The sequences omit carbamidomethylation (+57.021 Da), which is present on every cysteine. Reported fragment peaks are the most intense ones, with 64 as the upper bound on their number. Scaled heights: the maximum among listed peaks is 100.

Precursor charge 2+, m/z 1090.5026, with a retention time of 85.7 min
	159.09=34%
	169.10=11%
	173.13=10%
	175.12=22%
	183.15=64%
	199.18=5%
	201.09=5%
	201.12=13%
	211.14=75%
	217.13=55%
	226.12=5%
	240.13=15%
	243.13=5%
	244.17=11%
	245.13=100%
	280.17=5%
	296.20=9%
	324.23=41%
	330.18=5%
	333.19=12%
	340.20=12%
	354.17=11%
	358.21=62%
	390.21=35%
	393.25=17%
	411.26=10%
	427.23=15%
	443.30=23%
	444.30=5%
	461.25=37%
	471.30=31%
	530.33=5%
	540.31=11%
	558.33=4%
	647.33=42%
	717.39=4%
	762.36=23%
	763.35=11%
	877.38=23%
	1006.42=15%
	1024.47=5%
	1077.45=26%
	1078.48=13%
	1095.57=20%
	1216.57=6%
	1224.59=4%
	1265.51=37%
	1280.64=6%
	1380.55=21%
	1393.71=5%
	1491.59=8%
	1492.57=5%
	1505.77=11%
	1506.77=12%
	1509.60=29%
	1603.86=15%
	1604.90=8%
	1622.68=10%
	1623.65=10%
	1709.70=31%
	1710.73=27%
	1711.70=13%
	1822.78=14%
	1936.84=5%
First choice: FPIISIEDGMAEDDWAGWK - 99%
Modified residues: none
Precursor mass error: -1.2 ppm
Explained intensity: 73%
Backbone bonds with an ion: 14 of 18
Observed mass: 2178.991 Da
Residues whose order the peaks leave open: F1-P2, G9-A11, W18-K19
Matched peaks: imm(W) 159.09, IS-CO internal 173.13, PI-CO internal 183.15, AE internal 201.09, IS internal 201.12, PI internal 211.14, a2 217.13, IE internal 243.13, b2 245.13, PII internal 324.23, y2 333.19, b3-H2O 340.20, b3 358.21, y3 390.21, PIIS internal 411.26, a4 443.30, y4 461.25, b4 471.30, a5 530.33, b5-H2O 540.31, b5 558.33, y5 647.33, y6 762.36, y7 877.38, y8 1006.42, y11 1265.51, y12 1380.55, y13-H2O 1491.59, y13-NH3 1492.57, y13 1509.60, y14 1622.68, y15 1709.70, y16 1822.78

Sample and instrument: Source organism: Hyphomicrobium sp. MC8b. Sample conditions: strain: MC8b; material: cells; medium: mineral minimal medium; time: exponential phase; genome: PRJEB40967. Proteolysis: trypsin. The instrument was Q Exactive HF.